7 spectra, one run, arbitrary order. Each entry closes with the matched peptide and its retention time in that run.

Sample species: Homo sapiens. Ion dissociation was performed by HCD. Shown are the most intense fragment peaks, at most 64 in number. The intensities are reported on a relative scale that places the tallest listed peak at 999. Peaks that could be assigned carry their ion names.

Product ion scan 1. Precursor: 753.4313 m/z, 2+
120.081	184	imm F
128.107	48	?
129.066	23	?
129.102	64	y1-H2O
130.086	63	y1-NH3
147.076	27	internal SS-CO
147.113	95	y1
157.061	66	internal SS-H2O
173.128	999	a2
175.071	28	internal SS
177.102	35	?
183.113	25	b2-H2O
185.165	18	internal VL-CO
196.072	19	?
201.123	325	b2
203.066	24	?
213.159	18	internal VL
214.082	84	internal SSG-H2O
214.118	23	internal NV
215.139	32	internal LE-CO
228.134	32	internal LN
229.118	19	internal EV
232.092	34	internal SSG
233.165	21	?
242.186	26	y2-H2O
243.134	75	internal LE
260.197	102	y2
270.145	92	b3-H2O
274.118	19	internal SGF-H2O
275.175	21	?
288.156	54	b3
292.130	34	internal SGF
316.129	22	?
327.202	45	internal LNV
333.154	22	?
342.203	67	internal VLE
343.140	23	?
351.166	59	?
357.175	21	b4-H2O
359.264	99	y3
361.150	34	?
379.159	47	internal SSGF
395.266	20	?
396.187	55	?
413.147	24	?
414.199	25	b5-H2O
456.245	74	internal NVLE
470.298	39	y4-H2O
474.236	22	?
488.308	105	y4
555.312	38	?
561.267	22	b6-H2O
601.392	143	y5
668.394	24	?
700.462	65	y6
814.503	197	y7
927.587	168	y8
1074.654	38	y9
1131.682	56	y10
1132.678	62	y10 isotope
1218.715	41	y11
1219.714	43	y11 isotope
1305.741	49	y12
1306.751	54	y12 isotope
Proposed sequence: SLSSGFLNVLEVLK
Confidence: 0.99
tR = 56.0 min

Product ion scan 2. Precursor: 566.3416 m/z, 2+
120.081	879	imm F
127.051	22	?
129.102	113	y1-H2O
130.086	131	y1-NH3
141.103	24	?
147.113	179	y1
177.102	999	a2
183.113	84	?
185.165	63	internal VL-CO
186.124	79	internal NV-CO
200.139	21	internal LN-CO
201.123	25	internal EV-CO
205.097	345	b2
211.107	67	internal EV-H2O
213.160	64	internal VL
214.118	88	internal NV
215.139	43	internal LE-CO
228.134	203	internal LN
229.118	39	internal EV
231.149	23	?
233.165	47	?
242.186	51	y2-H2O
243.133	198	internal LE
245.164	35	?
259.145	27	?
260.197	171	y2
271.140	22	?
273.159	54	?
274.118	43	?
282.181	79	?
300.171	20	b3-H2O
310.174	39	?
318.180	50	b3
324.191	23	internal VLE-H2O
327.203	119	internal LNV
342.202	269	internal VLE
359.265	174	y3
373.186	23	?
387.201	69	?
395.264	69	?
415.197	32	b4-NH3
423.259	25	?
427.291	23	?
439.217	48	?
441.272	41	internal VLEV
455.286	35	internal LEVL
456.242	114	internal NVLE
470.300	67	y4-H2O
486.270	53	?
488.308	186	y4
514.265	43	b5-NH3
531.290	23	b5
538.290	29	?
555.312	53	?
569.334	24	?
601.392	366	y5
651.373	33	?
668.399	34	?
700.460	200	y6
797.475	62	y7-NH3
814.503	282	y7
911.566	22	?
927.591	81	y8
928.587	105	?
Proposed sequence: GFLNVLEVLK
Confidence: 0.99
tR = 52.7 min

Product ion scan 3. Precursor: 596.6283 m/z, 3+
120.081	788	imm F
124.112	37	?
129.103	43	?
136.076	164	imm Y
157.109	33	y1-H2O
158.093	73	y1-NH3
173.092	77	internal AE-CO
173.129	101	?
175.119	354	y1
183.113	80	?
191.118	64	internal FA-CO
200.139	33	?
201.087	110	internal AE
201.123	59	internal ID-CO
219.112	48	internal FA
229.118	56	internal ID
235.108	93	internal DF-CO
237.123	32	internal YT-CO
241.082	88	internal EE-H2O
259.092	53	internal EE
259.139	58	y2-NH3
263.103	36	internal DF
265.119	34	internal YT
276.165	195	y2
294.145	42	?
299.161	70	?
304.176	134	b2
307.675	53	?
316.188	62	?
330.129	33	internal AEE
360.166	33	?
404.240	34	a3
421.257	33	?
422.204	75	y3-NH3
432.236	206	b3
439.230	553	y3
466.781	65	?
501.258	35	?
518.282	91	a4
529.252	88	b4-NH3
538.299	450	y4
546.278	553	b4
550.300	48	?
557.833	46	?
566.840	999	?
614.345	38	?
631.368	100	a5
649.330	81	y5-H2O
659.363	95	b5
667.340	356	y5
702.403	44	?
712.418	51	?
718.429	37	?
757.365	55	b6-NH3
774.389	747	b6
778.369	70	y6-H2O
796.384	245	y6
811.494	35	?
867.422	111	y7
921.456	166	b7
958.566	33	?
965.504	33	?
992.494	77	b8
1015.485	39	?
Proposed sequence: RFQNIDFAEEVYTR
Confidence: 0.99
tR = 36.7 min

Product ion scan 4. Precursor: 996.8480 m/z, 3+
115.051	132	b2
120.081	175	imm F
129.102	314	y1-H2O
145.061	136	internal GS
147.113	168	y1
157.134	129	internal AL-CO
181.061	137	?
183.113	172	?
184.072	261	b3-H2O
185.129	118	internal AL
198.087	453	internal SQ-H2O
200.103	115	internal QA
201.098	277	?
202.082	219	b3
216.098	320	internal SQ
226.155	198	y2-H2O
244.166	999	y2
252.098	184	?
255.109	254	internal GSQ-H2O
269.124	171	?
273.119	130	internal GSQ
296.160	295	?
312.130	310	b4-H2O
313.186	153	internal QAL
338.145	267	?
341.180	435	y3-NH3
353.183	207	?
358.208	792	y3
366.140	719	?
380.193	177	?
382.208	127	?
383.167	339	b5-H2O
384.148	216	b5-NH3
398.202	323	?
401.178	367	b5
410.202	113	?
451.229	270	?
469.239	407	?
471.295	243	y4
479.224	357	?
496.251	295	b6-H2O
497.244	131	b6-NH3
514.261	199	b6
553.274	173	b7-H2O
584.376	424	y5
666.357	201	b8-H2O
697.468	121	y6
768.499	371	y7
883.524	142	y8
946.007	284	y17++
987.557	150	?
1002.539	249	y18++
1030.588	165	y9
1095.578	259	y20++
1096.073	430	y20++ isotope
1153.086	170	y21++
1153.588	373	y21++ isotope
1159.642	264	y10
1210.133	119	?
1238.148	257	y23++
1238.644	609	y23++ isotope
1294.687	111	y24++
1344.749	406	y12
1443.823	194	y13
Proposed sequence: GGSQALGLDGEIGNFEVGKEFDAILINPK
Confidence: 0.99
tR = 52.3 min

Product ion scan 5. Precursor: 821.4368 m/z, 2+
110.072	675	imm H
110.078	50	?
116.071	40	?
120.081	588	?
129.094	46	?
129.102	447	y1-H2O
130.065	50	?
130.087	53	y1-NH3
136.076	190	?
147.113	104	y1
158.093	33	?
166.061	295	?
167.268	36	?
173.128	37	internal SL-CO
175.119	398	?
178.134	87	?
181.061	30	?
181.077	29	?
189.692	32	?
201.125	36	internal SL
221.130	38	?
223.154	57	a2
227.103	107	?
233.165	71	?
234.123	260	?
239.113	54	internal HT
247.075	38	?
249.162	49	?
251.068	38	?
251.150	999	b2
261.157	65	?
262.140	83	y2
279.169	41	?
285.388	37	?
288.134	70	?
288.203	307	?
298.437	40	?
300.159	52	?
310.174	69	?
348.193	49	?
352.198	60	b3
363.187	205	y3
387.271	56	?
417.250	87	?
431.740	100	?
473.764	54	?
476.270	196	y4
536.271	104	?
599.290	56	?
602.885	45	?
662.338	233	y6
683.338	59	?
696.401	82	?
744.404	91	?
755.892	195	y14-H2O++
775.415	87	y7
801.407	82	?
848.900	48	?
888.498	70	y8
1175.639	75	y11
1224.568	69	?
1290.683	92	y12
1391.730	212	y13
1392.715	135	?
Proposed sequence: IHTDSSLLLADITDK
Confidence: 0.99
tR = 41.2 min

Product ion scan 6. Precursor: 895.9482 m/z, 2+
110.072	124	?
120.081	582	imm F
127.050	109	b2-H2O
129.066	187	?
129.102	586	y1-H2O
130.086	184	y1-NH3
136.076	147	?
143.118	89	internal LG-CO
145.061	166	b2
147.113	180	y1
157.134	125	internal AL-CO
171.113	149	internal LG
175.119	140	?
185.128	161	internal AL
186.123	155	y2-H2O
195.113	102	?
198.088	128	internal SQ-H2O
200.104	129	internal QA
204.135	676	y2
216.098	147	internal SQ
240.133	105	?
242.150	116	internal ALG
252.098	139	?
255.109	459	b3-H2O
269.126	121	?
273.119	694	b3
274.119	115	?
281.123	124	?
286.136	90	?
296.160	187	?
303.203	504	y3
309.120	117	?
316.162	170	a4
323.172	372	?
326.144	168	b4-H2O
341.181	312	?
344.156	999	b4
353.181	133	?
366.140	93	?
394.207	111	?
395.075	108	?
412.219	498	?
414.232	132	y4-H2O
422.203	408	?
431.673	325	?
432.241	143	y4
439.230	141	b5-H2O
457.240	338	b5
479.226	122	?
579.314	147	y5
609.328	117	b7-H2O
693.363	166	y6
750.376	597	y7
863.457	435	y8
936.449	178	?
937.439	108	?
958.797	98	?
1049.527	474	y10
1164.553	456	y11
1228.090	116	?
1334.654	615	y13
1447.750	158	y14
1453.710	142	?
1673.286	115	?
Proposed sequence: GSQALGLDGEIGNFEVGK
Confidence: 0.99
tR = 41.3 min

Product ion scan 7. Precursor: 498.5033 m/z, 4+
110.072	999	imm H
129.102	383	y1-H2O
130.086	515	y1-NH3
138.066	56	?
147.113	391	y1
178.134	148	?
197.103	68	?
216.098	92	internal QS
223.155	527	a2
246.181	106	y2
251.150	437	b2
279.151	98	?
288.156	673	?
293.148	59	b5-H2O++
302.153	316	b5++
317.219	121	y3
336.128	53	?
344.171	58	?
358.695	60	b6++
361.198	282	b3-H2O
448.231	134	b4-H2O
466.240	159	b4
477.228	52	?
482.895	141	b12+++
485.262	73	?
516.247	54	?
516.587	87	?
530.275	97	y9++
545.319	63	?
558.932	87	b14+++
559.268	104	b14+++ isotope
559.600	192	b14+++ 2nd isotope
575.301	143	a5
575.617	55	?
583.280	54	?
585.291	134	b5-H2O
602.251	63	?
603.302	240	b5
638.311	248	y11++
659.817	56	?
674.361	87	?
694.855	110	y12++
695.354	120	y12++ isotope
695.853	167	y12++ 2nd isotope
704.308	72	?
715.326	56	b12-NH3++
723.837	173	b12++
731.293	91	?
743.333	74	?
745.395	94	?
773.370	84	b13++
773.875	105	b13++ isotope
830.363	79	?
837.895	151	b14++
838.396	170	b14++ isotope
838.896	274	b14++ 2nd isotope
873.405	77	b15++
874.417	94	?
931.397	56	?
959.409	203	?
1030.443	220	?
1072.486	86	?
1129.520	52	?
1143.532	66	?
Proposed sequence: HIQSHISENRDEVEAVK
Confidence: 0.99
tR = 23.3 min